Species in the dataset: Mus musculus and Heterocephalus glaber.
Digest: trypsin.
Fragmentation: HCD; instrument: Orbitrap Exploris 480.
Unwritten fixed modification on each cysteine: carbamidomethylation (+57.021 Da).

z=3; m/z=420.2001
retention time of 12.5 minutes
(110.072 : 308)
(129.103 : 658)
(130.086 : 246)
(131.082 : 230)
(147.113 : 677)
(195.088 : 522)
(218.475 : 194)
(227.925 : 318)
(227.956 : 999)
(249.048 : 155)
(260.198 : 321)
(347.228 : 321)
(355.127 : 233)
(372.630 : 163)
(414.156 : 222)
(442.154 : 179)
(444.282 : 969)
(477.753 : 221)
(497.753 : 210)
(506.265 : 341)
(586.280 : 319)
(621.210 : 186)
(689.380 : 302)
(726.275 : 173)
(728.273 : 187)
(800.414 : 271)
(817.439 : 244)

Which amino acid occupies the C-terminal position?
It is lysine (K).

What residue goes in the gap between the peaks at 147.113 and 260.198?
Taking the difference yields 113.085, in agreement with leucine or isoleucine (L/I), residue mass 113.084.

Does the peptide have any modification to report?
No, there is none to report.

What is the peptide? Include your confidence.
SCGHQSSAPSLK [99%]

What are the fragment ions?
imm. H 110.072, y1-H2O 129.103, y1-NH3 130.086, y1 147.113, GH internal 195.088, y2 260.198, y3 347.228, a4 414.156, b4 442.154, y4 444.282, y9++ 477.753, y10-NH3++ 497.753, y10++ 506.265, y11++ 586.280, y7 689.380, y8-NH3 800.414, y8 817.439

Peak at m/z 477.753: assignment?
m/z 477.753 is labelled y9++, which refers to the last 9 residues (HQSSAPSLK), charge 2+.

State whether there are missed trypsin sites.
No missed cleavages.

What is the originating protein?
Ras-related GTP-binding protein (Rragc, A0AAX6PG07, Heterocephalus glaber), residues 376 to 387 (not unique: other genes encoding it, 1).